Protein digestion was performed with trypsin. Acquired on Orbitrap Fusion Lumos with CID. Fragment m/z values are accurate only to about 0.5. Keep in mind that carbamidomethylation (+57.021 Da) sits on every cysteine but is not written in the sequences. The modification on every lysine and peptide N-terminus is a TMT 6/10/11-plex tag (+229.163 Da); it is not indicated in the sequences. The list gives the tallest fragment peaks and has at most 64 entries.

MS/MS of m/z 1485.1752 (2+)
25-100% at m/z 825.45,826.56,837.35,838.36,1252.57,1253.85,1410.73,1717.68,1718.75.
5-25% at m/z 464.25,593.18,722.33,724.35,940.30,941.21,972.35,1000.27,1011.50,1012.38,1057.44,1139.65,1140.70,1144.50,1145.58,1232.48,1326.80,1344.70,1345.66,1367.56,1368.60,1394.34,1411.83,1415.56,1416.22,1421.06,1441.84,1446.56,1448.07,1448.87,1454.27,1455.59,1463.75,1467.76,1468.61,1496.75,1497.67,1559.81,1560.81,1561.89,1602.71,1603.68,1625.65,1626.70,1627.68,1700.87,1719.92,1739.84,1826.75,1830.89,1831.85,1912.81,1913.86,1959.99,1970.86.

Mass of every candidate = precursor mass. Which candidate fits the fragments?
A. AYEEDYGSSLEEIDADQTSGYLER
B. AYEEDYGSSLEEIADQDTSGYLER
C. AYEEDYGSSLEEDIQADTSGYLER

Pick C, AYEEDYGSSLEEDIQADTSGYLER. b and y ions matched to peaks: 18 for A, 17 for B and 22 for C.

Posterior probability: 99%
Peak identities: 464.25: b2, 593.18: b3, 722.33: b4, 724.35: y6, 825.45: y7, 826.56: y7 M+1, 837.35: b5, 838.36: b5 M+1, 940.30: y8, 941.21: y8 M+1, 972.35: a6, 1011.50: y9, 1012.38: y9 M+1, 1057.44: b7, 1139.65: y10, 1140.70: y10 M+1, 1144.50: b8, 1145.58: b8 M+1, 1252.57: y11, 1253.85: y22++, 1344.70: b10, 1345.66: b10 M+1, 1367.56: y12, 1455.59: b11-H2O, 1496.75: y13, 1497.67: y13 M+1, 1602.71: b12, 1625.65: y14, 1626.70: y14 M+1, 1717.68: b13, 1830.89: b14, 1912.81: y17